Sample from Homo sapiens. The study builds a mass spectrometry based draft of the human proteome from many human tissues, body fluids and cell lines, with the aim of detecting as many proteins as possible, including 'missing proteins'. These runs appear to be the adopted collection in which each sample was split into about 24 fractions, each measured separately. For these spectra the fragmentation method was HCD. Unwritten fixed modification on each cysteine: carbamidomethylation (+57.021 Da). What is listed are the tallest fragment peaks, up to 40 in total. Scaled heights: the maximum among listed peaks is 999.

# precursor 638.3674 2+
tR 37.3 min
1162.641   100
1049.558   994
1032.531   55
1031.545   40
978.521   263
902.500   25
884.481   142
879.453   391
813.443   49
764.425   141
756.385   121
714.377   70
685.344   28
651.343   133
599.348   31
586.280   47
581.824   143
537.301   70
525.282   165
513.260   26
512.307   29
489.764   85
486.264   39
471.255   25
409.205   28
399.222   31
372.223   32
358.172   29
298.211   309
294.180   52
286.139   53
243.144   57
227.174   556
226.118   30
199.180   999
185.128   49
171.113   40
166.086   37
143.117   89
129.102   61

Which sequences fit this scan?
1. IIAVDINKDKF: high

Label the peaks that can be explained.
143.117 int. AV-CO, 166.086 y1, 171.113 int. AV, 185.128 int. IA, 199.180 a2, 227.174 b2, 243.144 int. NK, 286.139 int. AVD, 294.180 y2, 298.211 b3, 358.172 int. NKD, 372.223 int. KDK, 399.222 int. IAVD, 409.205 y3, 471.255 int. DINK, 486.264 int. NKDK, 489.764 y8^2+, 512.307 b5, 525.282 y9^2+, 537.301 y4, 581.824 y10^2+, 651.343 y5, 764.425 y6, 879.453 y7, 978.521 y8, 1031.545 y9-H2O, 1032.531 y9-NH3, 1049.558 y9, 1162.641 y10